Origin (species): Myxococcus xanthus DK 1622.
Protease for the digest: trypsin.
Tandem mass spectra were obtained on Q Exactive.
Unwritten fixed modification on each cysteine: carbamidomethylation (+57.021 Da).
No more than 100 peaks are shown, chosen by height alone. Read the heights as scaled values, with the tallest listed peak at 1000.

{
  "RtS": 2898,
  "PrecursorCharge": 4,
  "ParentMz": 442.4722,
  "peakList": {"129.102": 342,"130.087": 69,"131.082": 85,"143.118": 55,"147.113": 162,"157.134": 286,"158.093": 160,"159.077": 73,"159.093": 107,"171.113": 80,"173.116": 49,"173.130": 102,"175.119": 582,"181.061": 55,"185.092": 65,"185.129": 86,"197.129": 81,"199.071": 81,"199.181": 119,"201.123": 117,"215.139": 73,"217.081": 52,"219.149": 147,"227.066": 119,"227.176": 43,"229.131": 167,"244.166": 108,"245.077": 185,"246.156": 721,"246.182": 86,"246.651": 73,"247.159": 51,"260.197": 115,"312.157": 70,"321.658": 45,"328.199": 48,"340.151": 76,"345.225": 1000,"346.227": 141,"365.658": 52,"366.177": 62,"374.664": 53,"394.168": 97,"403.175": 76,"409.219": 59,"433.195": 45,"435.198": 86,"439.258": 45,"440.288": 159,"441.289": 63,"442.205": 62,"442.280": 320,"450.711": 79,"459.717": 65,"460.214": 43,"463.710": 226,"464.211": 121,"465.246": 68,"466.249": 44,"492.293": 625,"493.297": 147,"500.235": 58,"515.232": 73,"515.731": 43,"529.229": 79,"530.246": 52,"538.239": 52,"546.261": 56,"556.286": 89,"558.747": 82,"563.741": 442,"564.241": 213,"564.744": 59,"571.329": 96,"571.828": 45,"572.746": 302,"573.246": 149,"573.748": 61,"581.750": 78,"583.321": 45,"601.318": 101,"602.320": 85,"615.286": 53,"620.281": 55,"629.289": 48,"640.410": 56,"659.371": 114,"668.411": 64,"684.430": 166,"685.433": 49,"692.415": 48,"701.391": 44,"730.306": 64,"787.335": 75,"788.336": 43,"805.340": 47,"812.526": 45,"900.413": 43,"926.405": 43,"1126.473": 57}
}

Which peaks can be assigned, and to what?
175.119: y1+ +R, 246.156: y2+ +A, 345.225: y3+ +V, 173.116: y3++, 492.293: y4+ +F, 246.651: y4++, 692.415: y6+ +SL, 245.077: b2+ +ED, 538.239: b10++, 581.750: b11++ +S, 158.093: y1-NH3+, 229.131: y2-NH3+, 328.199: y3-NH3+, 227.066: b2-H2O+, 340.151: b3-H2O+, 435.198: b8-H2O++, 926.405: b9-H2O+, 463.710: b9-H2O++, 529.229: b10-H2O++, 572.746: b11-H2O++, 629.289: b12-H2O++, 217.081: a2+, 143.118: internal-LG-CO, 171.113: internal-LG, 173.130: internal-SL-CO, 201.123: internal-SL, 433.195: internal-THHG, 530.246: internal-PTHHG, 247.159: y2+ isotope, 346.227: y3+ isotope, 464.211: b9-H2O++ isotope, 493.297: y4+ isotope, 573.246: b11-H2O++ isotope, 573.748: b11-H2O++ 2nd isotope

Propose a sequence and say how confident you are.
EDLGPTHHGMSLFVAR
Confidence in the match: 0.95
Competing matches: nothing close